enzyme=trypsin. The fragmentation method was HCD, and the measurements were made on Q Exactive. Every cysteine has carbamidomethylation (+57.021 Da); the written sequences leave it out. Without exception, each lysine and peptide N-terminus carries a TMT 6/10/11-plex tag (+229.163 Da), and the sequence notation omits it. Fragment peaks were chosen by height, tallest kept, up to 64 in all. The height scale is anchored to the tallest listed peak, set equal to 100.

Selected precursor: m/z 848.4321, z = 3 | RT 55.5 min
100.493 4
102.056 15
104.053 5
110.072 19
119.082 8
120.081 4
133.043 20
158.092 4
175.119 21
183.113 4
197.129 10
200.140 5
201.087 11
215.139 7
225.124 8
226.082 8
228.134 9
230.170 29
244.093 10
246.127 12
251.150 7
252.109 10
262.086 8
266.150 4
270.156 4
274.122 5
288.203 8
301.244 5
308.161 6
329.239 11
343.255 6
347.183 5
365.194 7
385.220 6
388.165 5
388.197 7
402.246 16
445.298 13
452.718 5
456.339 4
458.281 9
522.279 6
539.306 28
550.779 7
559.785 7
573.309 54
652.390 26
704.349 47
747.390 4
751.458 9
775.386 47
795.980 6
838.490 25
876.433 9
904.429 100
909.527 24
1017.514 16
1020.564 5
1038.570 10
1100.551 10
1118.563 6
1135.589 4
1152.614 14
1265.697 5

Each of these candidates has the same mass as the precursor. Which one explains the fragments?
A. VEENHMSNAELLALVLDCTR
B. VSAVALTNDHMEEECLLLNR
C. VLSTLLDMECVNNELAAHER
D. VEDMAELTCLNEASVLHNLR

Chosen: D (VEDMAELTCLNEASVLHNLR). Matched b and y ions by option: 3 for A, 3 for B, 2 for C and 20 for D.

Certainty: near certain
Peak annotations: imm(E) = 102.06, imm(M) = 104.05, imm(H) = 110.07, imm(C(cam)) = 133.04, y1-NH3 = 158.09, y1 = 175.12, internal-LT-H2O = 197.13, internal-LN-CO = 200.14, internal-AE = 201.09, internal-LT = 215.14, internal-NE-H2O = 226.08, internal-LN = 228.13, intact tag = 230.17, internal-NE = 244.09, internal-CL-CO = 246.13, internal-LH = 251.15, internal-HN = 252.11, internal-TC = 262.09, y4²⁺ = 270.16, internal-CL = 274.12, y2 = 288.20, a1 = 301.24, b1 = 329.24, internal-LHN = 365.19, y3-NH3 = 385.22, internal-CLN = 388.17, y3 = 402.25, b2 = 458.28, y4-NH3 = 522.28, y4 = 539.31, b3 = 573.31, y5 = 652.39, b4 = 704.35, a5 = 747.39, y6 = 751.46, b5 = 775.39, y7 = 838.49, y15-NH3²⁺ = 876.43, b6 = 904.43, y8 = 909.53, b7 = 1017.51, y9-H2O = 1020.56, y9 = 1038.57, b8-H2O = 1100.55, b8 = 1118.56, y10-NH3 = 1135.59, y10 = 1152.61, y11 = 1265.70